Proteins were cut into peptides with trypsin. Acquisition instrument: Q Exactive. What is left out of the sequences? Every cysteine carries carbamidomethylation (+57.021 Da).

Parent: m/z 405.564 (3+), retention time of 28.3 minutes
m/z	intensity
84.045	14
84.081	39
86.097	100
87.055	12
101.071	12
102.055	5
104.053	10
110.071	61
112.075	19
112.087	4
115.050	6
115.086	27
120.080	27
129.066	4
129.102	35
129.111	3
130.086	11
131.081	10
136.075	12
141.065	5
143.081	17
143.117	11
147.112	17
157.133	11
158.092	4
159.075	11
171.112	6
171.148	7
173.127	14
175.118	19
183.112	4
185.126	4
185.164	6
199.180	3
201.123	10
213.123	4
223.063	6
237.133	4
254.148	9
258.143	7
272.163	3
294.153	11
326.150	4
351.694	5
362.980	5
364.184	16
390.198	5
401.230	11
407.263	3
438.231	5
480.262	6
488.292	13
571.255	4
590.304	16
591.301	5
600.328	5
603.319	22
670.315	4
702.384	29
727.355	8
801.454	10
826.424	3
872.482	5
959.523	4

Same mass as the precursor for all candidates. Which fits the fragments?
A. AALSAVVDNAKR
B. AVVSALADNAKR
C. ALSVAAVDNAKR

A. b and y ions that find a matching peak: 11 for A, 4 for B and 7 for C.

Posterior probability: 99%
Peak labels:
mz,ion
86.097,immonium L/I
84.081,immonium K-NH3
702.384,y6
115.086,a2
603.319,y5
175.118,y1
143.081,b2
488.292,y4
87.055,immonium N
401.230,y7^2
801.454,y7
258.143,internal SAV
480.262,y9^2
872.482,y8
351.694,y6^2
112.087,immonium R-NH3
158.092,y1-NH3
959.523,y9